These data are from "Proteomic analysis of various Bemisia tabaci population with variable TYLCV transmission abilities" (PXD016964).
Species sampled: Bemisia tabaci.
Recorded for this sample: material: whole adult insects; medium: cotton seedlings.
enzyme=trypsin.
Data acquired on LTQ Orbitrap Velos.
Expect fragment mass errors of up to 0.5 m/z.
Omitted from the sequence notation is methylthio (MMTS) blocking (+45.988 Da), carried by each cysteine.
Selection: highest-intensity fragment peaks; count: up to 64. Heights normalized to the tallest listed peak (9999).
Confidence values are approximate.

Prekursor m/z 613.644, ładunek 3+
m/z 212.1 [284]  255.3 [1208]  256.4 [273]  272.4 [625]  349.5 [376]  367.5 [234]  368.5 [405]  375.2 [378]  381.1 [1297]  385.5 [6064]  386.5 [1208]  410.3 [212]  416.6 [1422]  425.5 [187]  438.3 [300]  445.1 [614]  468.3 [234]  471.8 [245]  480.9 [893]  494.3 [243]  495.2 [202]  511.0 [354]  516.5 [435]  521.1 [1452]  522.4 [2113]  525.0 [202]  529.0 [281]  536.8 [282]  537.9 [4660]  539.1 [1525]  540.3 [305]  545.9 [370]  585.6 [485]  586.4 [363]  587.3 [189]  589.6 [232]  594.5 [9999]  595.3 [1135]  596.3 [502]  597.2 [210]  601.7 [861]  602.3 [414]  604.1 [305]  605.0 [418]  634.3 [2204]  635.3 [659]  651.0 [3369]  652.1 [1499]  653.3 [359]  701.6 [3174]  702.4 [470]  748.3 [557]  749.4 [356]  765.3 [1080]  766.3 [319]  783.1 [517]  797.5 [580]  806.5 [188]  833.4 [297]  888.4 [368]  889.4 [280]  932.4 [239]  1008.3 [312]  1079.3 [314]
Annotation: 381.1 (y6++), 416.6 (y7++), 480.9 (y8++), 521.1 (b4-H2O), 522.4 (y13+++), 537.9 (y9++), 540.3 (b9++), 594.5 (y10++), 634.3 (b5-H2O), 635.3 (b5-H2O iso1), 651.0 (y11++), 701.6 (y12++), 748.3 (b6-NH3), 765.3 (b6), 766.3 (b6 iso1), 1008.3 (b8), 1079.3 (b9)
Interpretation: (pyro)-QYYTLLNEAPTHLHR
P(correct): 99%
Not ruled out: none in contention
Modified residues: cyclisation to pyroglutamate on the N-terminus | Elemental formula: C84H123N23O24 | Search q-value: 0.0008 | Source protein: Ras GTPase-activating protein-binding protein 2 (BEMITA_LOCUS6623, A0A9P0AAT7) | Position in protein: 19-33 | Species: Bemisia tabaci | Neutral mass: 1837.910 Da | Order not fixed by the main ion series: Q1-Y2, P10-R15